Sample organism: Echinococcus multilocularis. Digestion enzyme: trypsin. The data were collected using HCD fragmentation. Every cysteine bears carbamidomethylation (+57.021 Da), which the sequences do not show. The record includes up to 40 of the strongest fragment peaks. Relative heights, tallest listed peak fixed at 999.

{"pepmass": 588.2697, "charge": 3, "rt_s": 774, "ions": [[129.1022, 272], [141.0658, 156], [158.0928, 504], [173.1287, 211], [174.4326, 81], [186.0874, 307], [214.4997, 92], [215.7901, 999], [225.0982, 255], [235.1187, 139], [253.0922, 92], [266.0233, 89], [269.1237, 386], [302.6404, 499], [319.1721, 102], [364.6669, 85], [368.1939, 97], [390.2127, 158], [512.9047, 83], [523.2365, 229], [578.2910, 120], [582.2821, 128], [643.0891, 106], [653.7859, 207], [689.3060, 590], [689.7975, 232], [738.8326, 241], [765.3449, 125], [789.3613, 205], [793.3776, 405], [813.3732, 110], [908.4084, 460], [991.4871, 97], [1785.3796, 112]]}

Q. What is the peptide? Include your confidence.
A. NATVASSSHDSGASTASGR
Conf.: 99%
Alternative assignments: -

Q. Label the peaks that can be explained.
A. 158.0928: a2; 186.0874: b2; 225.0982: internal SH; 253.0922: internal HD; 269.1237: b3-H2O; 319.1721: y3; 368.1939: b4-H2O; 390.2127: y4; 523.2365: y11 2+; 578.2910: y6; 653.7859: y14 2+; 689.3060: y15 2+; 738.8326: y16 2+; 789.3613: y17 2+; 793.3776: y9; 908.4084: y10

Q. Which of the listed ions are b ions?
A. b2.